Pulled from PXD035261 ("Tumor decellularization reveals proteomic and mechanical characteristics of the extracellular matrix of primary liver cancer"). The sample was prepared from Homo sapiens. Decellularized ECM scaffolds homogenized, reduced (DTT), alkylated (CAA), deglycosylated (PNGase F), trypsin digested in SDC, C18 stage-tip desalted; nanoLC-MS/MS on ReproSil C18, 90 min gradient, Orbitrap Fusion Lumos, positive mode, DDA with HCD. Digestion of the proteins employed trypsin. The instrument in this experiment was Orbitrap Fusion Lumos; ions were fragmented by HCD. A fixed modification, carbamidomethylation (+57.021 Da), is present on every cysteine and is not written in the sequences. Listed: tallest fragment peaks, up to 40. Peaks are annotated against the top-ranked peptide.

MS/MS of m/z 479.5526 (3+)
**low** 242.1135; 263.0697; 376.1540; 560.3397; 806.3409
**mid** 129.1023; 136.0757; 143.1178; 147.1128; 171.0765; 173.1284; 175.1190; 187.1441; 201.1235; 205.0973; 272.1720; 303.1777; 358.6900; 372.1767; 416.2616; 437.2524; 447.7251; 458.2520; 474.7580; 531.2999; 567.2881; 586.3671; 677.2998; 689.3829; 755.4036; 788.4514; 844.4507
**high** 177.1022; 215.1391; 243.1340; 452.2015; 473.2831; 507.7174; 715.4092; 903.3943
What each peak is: 136.0757 -> immonium Y | 175.1190 -> y1 | 177.1022 -> a2 | 205.0973 -> b2 | 452.2015 -> y7(2+) | 507.7174 -> y8-H2O(2+) | 677.2998 -> y5 | 806.3409 -> y6 | 903.3943 -> y7
First choice: GFSLEPESDHYR (fairly confident)
PTMs: none
Calculated mass: 1435.6368 Da
Precursor error: -0.6 ppm
Bond coverage: 5 of 11
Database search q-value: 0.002
Protein: Angiopoietin-related protein 6 (ANGPTL6, Q8NI99)
Protein positions: 363-374
Observed mass: 1435.636 Da
Specificity: one end was not made by the enzyme